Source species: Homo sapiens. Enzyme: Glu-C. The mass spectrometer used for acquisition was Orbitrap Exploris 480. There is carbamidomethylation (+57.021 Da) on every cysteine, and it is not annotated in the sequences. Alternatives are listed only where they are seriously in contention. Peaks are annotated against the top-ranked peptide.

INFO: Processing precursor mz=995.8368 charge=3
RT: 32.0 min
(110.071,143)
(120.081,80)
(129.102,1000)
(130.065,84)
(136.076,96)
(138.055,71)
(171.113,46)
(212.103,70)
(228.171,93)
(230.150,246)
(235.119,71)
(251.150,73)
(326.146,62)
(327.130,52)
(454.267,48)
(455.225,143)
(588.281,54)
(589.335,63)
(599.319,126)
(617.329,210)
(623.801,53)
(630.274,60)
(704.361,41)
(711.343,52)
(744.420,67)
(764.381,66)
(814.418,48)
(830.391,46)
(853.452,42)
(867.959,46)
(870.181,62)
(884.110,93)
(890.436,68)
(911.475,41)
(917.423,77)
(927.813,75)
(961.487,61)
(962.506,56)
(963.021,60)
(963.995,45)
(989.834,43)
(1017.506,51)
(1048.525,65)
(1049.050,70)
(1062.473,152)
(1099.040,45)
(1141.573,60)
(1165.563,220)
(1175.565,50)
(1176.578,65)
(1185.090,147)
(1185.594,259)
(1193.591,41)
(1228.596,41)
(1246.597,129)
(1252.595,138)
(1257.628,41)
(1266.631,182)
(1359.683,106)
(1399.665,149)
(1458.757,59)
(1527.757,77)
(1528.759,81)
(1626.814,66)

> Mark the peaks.
* 455.23 = y4
* 1165.56 = y10
* 1252.60 = y11 +S
* 1399.67 = y12 +F
* 1527.76 = y13 +K
* 764.38 = y13^2
* 1626.81 = y14 +V
* 1141.57 = y21^2
* 1185.09 = y22^2 +S
* 1266.63 = y23^2 +Y
* 454.27 = b4
* 617.33 = b5 +Y
* 704.36 = b6 +S
* 890.44 = b8 +GE
* 1062.47 = b10 +GD
* 1175.57 = b11 +L
* 588.28 = b11^2
* 1246.60 = b12 +A
* 623.80 = b12^2
* 1359.68 = b13 +I
* 1458.76 = b14 +V
* 1176.58 = y22-NH3^2
* 599.32 = b5-H2O
* 1228.60 = b12-H2O
* 1193.59 = b22-NH3^2
* 1257.63 = b23-NH3^2
* 589.34 = a5
* 989.83 = parent-H2O^3
* 171.11 = int. IG
* 212.10 = int. PN
* 228.17 = int. VK
* 230.15 = int. TK
* 251.15 = int. HI
* 711.34 = int. PNEQNK
* 110.07 = Imm-H
* 120.08 = Imm-F
* 136.08 = Imm-Y
* 1185.59 = y22^2 isotope
* 1528.76 = y13 isotope

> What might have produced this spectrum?
1. (pyro)-QITKYSGEGDLAIVKFSPNEQNKHIGE - 0.99

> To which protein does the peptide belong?
Glutamyl endopeptidase (sspA, P0C1U8, Staphylococcus aureus), residues 152 to 178.